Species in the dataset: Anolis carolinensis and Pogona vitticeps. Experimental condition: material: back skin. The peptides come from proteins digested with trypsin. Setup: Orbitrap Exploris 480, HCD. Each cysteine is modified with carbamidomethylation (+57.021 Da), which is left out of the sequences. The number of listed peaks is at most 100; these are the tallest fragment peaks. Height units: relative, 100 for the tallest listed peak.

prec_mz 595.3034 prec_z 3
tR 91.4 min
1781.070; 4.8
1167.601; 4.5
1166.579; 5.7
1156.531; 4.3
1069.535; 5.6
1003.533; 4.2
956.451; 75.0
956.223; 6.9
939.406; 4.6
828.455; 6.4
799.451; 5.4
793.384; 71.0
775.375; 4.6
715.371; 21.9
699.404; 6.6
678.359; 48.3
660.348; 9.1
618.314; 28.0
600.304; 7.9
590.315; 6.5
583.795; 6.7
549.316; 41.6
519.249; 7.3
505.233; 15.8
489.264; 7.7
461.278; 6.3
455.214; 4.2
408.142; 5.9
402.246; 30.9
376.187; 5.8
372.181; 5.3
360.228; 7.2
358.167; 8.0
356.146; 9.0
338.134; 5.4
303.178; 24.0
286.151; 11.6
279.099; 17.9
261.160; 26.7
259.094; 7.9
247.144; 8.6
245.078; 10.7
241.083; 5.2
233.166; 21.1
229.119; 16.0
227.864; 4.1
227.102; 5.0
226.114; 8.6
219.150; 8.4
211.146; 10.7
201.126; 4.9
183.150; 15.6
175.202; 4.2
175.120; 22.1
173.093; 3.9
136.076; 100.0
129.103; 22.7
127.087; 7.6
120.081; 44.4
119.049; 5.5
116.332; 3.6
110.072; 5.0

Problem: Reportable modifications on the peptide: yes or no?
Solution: No modification to report.

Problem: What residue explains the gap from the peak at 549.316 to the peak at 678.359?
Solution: The two peaks differ by 129.043; this matches glutamate (E), residue mass 129.043.

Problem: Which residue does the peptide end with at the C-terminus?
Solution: R, arginine.

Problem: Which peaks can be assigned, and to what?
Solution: 136.076 Imm-Y; 956.451 y7; 793.384 y6; 678.359 y5; 120.081 Imm-F; 549.316 y4; 402.246 y3; 618.314 b5; 261.160 b2; 303.178 y2; 175.120 y1; 715.371 b6; 233.166 a2; 279.099 YD internal; 229.119 VE internal; 505.233 FVEE internal; 183.150 PI-CO internal; 286.151 y2-NH3; 211.146 PI internal; 245.078 DE internal; 660.348 y5-H2O; 356.146 EEP internal; 247.144 FV internal; 219.150 FV-CO internal; 259.094 EE internal; 600.304 b5-H2O; 489.264 b4; 360.228 b3; 583.795 y9++; 590.315 a5; 828.455 b7; 461.278 a4; 408.142 YDE internal; 376.187 FVE internal; 1166.579 y9; 1069.535 y8; 338.134 EEP-H2O internal; 241.083 EE-H2O internal; 227.102 EP internal; 775.375 y6-H2O; 455.214 VEEP internal

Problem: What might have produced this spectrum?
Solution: IFVEEPIYDEFVQR
ID confidence: 99%
Could also be: none found